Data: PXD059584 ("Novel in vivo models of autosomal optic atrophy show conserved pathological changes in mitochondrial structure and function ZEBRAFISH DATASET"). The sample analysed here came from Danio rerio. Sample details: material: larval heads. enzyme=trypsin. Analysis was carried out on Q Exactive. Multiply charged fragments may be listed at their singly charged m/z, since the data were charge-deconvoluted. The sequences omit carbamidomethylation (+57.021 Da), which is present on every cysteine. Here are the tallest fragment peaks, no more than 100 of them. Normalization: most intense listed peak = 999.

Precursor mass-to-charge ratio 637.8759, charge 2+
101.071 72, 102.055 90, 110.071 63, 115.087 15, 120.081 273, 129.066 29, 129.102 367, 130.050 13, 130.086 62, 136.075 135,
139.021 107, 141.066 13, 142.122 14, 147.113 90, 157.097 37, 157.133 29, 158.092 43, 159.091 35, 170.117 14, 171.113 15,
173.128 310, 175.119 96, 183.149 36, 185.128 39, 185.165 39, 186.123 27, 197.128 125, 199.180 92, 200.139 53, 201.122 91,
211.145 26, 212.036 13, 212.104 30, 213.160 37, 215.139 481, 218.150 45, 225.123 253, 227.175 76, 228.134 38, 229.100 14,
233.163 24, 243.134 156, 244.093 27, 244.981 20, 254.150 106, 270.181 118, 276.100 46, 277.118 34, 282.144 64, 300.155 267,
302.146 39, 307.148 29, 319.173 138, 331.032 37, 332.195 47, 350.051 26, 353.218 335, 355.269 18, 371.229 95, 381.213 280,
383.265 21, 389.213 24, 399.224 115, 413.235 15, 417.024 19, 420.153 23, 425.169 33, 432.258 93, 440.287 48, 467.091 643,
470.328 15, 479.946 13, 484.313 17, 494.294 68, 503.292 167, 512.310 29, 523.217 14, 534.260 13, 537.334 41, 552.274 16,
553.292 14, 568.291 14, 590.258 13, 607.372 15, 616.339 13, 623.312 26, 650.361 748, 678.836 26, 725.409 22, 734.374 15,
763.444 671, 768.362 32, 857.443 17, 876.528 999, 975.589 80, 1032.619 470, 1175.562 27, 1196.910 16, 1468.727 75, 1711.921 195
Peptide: ELGVLIFAIGSR (very strong)
Elemental formula: C59H99N15O16; Backbone bonds with an ion: 9 of 11; Species: Danio rerio; Observed mass: 1273.737 Da; Order not fixed by the main ion series: E1-L2, G10-S11
Peak annotations: 102.055 (a1); 120.081 (Imm-F); 129.102 (internal GV-CO); 157.097 (internal GV); 157.133 (internal AI-CO); 158.092 (y1-NH3); 171.113 (internal LG); 175.119 (y1); 185.128 (internal AI); 185.165 (internal VL-CO); 199.180 (internal LI-CO); 213.160 (internal VL); 215.139 (a2); 225.123 (b2-H2O); 227.175 (internal LI); 243.134 (b2); 270.181 (internal LGV); 282.144 (b3-H2O); 300.155 (b3); 302.146 (y3-NH3); 319.173 (y3); 332.195 (internal IFA); 371.229 (a4); 381.213 (b4-H2O); 383.265 (internal LGVL); 399.224 (b4); 432.258 (y4); 484.313 (a5); 494.294 (b5-H2O); 503.292 (y5); 512.310 (b5); 607.372 (b6-H2O); 650.361 (y6); 763.444 (y7); 876.528 (y8); 975.589 (y9); 1032.619 (y10)